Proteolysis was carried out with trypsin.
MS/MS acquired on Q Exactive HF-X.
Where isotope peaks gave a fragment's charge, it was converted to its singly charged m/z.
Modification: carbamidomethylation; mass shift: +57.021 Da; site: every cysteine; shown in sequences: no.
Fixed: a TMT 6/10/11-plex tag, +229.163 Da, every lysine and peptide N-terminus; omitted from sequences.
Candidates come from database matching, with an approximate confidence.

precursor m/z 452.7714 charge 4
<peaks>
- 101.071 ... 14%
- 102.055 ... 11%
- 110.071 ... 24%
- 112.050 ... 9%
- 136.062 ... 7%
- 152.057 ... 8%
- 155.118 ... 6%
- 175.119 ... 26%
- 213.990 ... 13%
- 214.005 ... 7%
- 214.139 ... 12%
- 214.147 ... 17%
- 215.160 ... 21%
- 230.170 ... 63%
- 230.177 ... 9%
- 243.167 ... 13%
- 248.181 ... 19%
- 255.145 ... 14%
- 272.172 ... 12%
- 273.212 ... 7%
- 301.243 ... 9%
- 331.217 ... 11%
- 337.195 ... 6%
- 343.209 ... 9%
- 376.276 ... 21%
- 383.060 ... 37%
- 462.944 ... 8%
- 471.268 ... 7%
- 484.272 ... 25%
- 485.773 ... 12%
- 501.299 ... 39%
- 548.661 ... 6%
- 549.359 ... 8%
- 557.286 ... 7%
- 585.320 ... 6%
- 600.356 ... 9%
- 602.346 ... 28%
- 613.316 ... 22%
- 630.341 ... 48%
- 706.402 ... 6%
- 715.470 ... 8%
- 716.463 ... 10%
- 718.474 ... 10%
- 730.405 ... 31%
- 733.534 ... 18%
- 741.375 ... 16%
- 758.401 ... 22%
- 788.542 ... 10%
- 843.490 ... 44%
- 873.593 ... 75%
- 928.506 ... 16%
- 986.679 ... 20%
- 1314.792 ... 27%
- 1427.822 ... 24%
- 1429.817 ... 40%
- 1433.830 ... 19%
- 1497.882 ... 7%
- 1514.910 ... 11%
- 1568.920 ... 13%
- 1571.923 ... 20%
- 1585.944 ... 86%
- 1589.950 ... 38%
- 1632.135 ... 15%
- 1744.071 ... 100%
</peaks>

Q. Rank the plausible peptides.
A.
- RDEQLGM[Oxidation]KK: 0.99

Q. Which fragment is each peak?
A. 101.071 [immonium Q] | 102.055 [immonium E] | 230.170 [intact tag] | 376.276 [y(1)] | 484.272 [b(2)-NH3] | 501.299 [b(2)] | 602.346 [a(3)] | 613.316 [b(3)-NH3] | 630.341 [b(3)] | 730.405 [a(4)] | 733.534 [y(2)] | 741.375 [b(4)-NH3] | 758.401 [b(4)] | 873.593 [y(4)-CH4SO] | 928.506 [b(6)] | 986.679 [y(5)-CH4SO]

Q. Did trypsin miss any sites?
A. 2 (after R1 and K8).

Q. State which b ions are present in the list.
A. b2, b3, b4 and b6.